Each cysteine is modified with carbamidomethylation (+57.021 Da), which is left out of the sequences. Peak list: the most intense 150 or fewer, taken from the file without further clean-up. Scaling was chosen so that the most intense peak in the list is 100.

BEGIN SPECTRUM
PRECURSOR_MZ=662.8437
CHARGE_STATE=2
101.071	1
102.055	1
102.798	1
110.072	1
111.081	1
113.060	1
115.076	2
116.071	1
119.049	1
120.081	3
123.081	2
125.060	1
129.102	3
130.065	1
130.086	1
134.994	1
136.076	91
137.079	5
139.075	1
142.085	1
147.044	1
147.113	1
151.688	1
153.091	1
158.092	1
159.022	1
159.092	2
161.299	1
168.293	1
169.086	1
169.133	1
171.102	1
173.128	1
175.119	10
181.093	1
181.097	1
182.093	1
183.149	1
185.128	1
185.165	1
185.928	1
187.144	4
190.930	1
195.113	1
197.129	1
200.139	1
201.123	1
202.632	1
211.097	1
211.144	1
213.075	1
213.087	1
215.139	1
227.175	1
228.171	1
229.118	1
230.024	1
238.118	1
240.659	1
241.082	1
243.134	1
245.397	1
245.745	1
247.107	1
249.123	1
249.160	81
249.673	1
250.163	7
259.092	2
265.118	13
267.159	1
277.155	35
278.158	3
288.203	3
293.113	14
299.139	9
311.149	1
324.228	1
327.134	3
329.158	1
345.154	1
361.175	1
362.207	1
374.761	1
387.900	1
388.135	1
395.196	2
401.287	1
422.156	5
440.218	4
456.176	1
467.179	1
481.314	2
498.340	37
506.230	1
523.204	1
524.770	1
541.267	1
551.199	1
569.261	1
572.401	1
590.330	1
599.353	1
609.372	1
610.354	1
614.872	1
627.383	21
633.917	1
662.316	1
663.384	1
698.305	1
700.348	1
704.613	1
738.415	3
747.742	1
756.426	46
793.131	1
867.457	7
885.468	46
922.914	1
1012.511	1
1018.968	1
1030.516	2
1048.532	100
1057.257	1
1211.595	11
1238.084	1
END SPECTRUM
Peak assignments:
* 1048.532 = y8
* 136.076 = Y immonium
* 249.160 = a2
* 885.468 = y7
* 756.426 = y6
* 498.340 = y4
* 277.155 = b2
* 627.383 = y5
* 293.113 = internal-YE
* 265.118 = internal-YE-CO
* 1211.595 = y9
* 175.119 = y1
* 299.139 = internal-YY-CO
* 250.163 = a2 M+1
* 867.457 = y7-H2O
* 422.156 = internal-YEE
* 137.079 = Y immonium M+1
* 440.218 = b3
* 738.415 = y6-H2O
* 327.134 = internal-YY
* 288.203 = y2
* 278.158 = b2 M+1
* 259.092 = internal-EE
* 481.314 = y4-NH3
* 1030.516 = y8-H2O
* 102.055 = E immonium
* 456.176 = internal-YYE
* 551.199 = internal-YEEE
* 241.082 = internal-EE-H2O
* 609.372 = y5-H2O
* 524.770 = y8++
* 324.228 = internal-PLL
* 158.092 = y1-NH3
* 211.144 = internal-PL
* 388.135 = internal-EEE
* 698.305 = b5
* 541.267 = a4
* 401.287 = y3
* 569.261 = b4
* 183.149 = internal-PL-CO
* 610.354 = y5-NH3
* 227.175 = internal-LL
Rank 1: LYYEEEPLLR - confident
PTMs: none
Formula: C62H93N13O19
Monoisotopic mass: 1323.6711 Da
Explained intensity: 91%
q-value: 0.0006
Observed mass: 1323.673 Da

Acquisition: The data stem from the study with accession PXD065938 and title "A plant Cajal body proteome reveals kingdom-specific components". The sample was sourced from Nicotiana benthamiana. Sample conditions: material: leaf; extract: streptavidin-enriched biotinylated proteins; treatment: biotin labelling; method: Q Exactive HF, top7; pooled peak list. Proteins were digested with trypsin. Note that fragments of known charge are reported as if singly charged.